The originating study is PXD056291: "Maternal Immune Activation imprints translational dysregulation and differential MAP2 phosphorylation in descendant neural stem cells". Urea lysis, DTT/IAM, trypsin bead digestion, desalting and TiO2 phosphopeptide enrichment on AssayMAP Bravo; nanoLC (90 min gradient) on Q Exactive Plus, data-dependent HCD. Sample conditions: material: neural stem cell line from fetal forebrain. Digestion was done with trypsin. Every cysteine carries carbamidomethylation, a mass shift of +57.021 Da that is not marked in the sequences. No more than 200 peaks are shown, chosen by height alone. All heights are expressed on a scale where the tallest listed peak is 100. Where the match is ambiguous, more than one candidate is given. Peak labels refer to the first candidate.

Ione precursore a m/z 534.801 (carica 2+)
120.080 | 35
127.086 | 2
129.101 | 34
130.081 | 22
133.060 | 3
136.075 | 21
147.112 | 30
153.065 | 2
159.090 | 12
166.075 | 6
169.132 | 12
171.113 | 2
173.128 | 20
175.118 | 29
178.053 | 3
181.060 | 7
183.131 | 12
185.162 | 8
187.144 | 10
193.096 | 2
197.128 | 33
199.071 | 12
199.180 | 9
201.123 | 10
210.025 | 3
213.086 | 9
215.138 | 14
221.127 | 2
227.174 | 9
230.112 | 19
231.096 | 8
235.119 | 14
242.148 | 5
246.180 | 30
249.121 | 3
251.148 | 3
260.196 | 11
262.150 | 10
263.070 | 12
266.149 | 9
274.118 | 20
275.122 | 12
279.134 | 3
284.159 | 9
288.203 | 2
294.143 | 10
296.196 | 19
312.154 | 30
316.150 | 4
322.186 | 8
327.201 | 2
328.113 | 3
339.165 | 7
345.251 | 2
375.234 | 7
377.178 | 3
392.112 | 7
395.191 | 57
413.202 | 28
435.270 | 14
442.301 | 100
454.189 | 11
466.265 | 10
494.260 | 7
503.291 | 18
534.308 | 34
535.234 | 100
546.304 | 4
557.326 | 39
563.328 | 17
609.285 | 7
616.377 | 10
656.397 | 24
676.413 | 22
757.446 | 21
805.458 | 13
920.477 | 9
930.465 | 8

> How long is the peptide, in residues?
Number of residues: 10.

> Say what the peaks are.
147.11	y(1) +K
246.18	y(2) +V
345.25	y(3) +V
442.30	y(4) +P
557.33	y(5) +D
656.40	y(6) +V
757.45	y(7) +T
199.07	b(2) +[-17.0265]-QS
312.15	b(3) +L
413.20	b(4) +T
129.10	y(1)-H2O
181.06	b(2)-H2O
294.14	b(3)-H2O
395.19	b(4)-H2O
494.26	b(5)-H2O
609.29	b(6)-H2O
284.16	a(3)
296.20	PVV internal
316.15	TVD internal

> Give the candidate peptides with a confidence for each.
[-17.0265]-QSLTVDPVVK
Match probability: 0.99
Next best: none